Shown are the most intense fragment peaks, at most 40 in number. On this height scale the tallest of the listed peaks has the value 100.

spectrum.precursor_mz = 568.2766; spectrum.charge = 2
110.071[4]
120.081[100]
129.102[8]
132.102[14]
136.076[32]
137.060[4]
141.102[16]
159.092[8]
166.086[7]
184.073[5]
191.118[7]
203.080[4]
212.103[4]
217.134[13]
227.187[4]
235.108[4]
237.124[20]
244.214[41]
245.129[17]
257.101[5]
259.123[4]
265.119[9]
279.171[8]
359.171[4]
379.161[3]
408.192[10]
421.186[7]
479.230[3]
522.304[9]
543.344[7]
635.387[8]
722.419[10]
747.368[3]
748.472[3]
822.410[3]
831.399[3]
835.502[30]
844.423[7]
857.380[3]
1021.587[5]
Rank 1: TYNPFYAFL
Confidence: 98%
Modifications: none
Formula: C58H74N10O14
Monoisotopic mass: 1134.5386 Da
Mass error: +0.0 ppm
Explained intensity: 54%
Protein: Nucleolar MIF4G domain-containing protein 1 (NOM1, Q5C9Z4)
Species: Homo sapiens
Order not fixed by the main ion series: T1-Y2, P4-A7
Peak annotations: {"120.08": "immonium F", "132.10": "y1", "136.08": "immonium Y", "212.10": "internal NP", "217.13": "internal PF-CO", "235.11": "internal YA", "237.12": "a2", "245.13": "internal PF", "265.12": "b2", "279.17": "y2", "359.17": "internal NPF", "379.16": "b3", "408.19": "internal PFY", "479.23": "internal PFYA", "857.38": "b7"}

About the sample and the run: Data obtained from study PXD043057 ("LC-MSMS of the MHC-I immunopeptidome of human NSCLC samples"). The sample was obtained from Homo sapiens. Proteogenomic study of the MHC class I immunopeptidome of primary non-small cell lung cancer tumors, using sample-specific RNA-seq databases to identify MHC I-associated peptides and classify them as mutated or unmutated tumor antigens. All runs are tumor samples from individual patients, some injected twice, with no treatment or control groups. The sample: material: lung tumor tissue; clinical group: non-small cell lung carcinoma; extract: MHC class I immunoprecipitation (W6/32), eluted peptides. The analysis was done without digesting the sample with a protease. Source instrument: orbitrap.